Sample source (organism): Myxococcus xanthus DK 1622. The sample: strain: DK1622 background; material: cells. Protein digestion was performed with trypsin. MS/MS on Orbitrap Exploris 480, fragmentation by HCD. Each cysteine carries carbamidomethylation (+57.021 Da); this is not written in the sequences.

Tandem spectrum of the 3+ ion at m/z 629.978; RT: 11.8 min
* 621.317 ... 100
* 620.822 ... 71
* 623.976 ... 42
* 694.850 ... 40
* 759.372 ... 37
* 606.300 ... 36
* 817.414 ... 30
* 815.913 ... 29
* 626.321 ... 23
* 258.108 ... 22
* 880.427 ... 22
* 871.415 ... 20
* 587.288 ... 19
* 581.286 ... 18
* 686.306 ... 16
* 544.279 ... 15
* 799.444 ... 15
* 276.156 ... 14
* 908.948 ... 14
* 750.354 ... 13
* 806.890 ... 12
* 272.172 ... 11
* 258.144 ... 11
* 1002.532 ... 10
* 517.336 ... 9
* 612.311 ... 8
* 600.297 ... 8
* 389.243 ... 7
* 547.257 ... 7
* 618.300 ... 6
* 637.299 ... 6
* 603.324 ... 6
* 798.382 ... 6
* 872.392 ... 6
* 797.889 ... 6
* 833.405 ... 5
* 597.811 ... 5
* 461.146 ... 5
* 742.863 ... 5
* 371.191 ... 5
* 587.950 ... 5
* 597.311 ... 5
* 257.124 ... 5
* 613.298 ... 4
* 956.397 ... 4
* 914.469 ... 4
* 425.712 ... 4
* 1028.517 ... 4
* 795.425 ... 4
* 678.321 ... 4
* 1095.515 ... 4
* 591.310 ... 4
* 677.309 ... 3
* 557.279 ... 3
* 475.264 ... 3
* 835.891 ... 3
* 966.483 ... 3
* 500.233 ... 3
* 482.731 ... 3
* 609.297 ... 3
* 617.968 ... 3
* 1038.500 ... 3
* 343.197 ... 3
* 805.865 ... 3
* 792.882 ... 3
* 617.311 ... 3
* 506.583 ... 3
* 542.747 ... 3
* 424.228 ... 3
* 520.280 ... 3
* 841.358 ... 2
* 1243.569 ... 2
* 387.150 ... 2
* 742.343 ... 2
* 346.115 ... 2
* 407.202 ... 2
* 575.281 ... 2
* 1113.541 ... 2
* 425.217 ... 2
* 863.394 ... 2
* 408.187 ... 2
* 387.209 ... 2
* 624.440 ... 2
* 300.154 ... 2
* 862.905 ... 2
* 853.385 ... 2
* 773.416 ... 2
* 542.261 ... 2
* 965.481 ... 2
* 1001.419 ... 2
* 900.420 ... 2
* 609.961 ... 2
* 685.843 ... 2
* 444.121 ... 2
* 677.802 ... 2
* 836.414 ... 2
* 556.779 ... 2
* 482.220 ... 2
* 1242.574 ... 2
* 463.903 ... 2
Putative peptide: AGELEHGRNEYDKLEK - confident, 99%
Mods: none | Chemical formula: C80H126N24O29 | Matched intensity: 53% | Cleavages seen: 14 of 15 | Protein match: Adventurous-gliding motility protein Z (aglZ, Q1D823) | Position in protein: 333-348 | Precursor neutral mass: 1886.912 Da | Order not shown by the fragments: Y11-D12
Assigned peaks: precursor-H2O+++ at 623.98, y(11)++ at 694.85, y(12)++ at 759.37, y(15)+++ at 606.30, y(13)++ at 815.91, y(10)++ at 626.32, b(3) at 258.11, y(14)++ at 880.43, b(15)++ at 871.42, y(14)+++ at 587.29, b(12)++ at 686.31, y(13)+++ at 544.28, y(2) at 276.16, y(15)++ at 908.95, b(13)++ at 750.35, b(14)++ at 806.89, y(2)-H2O at 258.14, y(4) at 517.34, y(3) at 389.24, b(10)++ at 547.26, b(6) at 637.30, b(14)-NH3++ at 798.38, b(14)-H2O++ at 797.89, b(8)-NH3 at 833.41, y(9)++ at 597.81, b(4) at 371.19, b(8)++ at 425.71, y(6) at 795.43, b(5) at 500.23, b(9)++ at 482.73, a(6) at 609.30, y(8) at 1038.50, a(4) at 343.20, y(10)-H2O++ at 617.31, internal YDKL at 520.28, internal GEL at 300.15, b(15)-NH3++ at 862.91, y(15)-NH3++ at 900.42, y(11)-H2O++ at 685.84, b(5)-H2O at 482.22